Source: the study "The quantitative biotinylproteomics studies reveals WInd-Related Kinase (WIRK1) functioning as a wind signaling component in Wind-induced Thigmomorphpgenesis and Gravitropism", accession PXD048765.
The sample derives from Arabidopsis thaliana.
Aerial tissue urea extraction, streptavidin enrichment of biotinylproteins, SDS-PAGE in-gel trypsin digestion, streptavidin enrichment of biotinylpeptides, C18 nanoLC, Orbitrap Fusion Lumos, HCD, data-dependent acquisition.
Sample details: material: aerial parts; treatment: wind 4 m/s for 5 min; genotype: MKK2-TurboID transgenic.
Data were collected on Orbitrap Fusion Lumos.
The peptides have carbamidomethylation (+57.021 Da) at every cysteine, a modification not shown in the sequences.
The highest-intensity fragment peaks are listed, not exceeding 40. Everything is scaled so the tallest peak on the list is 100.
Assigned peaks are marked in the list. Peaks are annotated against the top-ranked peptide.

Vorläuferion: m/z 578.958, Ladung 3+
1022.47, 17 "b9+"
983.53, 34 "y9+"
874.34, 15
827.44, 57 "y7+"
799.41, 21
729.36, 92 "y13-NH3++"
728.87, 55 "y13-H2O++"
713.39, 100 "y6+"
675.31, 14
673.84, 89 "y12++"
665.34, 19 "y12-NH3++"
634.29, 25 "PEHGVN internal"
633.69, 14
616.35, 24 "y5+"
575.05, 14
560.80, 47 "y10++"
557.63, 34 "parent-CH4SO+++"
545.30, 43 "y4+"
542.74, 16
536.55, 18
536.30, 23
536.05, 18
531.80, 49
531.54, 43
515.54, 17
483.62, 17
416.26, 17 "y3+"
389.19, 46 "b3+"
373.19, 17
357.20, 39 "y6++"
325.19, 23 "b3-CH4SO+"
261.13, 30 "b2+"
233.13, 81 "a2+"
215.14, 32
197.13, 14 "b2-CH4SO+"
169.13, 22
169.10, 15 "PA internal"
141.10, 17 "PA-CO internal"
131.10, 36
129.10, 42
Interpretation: M[Oxidation]LQPEHGVNPAEIQR
Match confidence: 99%
Chemical formula: C73H119N23O24S
Stretches of unproven order: M1-L2, P4-E5, G7-V8, I13-R15